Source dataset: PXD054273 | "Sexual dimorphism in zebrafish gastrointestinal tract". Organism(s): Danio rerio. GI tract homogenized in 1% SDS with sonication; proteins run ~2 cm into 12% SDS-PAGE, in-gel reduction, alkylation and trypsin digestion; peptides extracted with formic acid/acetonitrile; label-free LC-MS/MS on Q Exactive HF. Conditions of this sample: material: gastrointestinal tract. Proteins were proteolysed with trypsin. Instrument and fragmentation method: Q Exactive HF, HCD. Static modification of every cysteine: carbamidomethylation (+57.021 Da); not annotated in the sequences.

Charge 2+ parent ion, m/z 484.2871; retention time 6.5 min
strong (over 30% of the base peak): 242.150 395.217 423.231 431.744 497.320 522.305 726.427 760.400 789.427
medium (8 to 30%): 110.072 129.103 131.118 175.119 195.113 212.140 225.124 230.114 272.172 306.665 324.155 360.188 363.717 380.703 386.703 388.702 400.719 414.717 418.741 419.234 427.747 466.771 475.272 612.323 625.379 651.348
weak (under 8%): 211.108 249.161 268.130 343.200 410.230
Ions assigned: 175.12 [y1 +R], 272.17 [y2 +P], 497.32 [y4 +PK], 249.16 [y4 2+], 625.38 [y5 +Q], 726.43 [y6 +T], 363.72 [y6 2+], 427.75 [y7 2+ +Q], 242.15 [b2 +LQ], 343.20 [b3 +T], 418.74 [y7-H2O 2+], 419.23 [y7-NH3 2+], 225.12 [b2-NH3]
Proposed peptides:
  LQTQPKPR	99%
Modified residues: none
Theoretical neutral mass: 966.5611 Da
Mass error: -1.5 ppm
Intensity explained: 34%
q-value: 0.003
From protein: Mitochondrial carnitine/acylcarnitine carrier protein (slc25a20, Q6P5K6)
Species: Danio rerio
Precursor neutral mass: 966.560 Da
Residues whose order the peaks leave open: P5-K6